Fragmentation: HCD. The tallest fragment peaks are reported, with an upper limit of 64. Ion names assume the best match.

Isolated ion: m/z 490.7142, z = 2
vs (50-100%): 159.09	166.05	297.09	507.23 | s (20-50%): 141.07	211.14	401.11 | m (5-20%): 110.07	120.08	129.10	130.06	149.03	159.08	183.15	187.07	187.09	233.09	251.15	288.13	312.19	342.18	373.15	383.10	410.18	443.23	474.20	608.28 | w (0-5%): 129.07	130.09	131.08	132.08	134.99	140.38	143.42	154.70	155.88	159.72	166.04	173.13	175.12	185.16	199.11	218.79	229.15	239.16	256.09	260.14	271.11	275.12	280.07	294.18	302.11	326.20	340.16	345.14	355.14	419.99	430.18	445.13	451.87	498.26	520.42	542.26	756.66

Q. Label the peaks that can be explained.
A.
- a2, 159.08
- imm. W, 159.09
- y1, 166.05
- int(PL-CO), 183.15
- b2, 187.07
- int(TP), 199.11
- int(PL), 211.14
- y2-CH4SO, 233.09
- int(WT-CO), 260.14
- int(WT), 288.13
- int(TPL-H2O), 294.18
- y2, 297.09
- int(DW), 302.11
- int(TPL), 312.19
- int(PLM), 342.18
- b3-H2O, 355.14
- b3, 373.15
- y3, 410.18
- y4-CH4SO, 443.23
- b4, 474.20
- y4, 507.23
- y5, 608.28

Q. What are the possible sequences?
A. ADWTPLMM(+15.99)
P(correct): 0.99

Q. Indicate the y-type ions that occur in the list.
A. y1, y2, y3, y4 and y5.